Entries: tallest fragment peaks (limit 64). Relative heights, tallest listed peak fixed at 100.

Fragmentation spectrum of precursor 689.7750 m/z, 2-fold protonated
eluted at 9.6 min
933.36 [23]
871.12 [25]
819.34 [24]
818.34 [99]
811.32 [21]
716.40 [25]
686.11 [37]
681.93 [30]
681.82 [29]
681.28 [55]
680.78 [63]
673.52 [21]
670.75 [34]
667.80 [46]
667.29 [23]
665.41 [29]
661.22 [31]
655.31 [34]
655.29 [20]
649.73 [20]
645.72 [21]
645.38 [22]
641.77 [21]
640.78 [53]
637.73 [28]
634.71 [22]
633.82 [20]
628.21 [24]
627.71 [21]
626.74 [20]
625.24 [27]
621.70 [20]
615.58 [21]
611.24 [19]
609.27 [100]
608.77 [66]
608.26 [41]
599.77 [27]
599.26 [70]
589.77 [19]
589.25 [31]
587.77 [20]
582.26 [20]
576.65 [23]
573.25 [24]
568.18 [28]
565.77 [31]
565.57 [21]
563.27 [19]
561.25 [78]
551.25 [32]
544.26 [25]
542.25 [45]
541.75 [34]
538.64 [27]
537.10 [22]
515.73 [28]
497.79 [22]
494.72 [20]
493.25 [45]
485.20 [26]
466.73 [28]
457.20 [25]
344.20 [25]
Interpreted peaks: 568.18 y4, 655.31 y5, 818.34 y6, 933.36 y7, 561.25 b5, 811.32 b7, 544.26 b5-17, 680.78 parent-18^2, 819.34 y6+i
ID: SSRDDYSRDDY (0.99)
PTMs: none
Formula: C55H79N17O25
Calculated monoisotopic mass: 1377.5433 Da
Error: -5.7 ppm
Protein match: Eukaryotic translation initiation factor 4B (EIF4B, P23588)
Location: 311-321
Observed mass: 1377.535 Da
Residues whose order the peaks leave open: S1-D4, R8-Y11

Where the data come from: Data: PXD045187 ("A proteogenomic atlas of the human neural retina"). The sample was taken from Homo sapiens. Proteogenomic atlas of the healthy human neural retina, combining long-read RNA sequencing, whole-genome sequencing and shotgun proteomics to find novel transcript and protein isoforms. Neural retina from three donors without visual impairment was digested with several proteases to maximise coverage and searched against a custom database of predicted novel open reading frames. Recorded for this sample: material: neural retina; clinical group: healthy (no visual impairment). enzyme=chymotrypsin. Analysis was carried out on timsTOF Pro 2. Fragment tolerance: 0.5 m/z.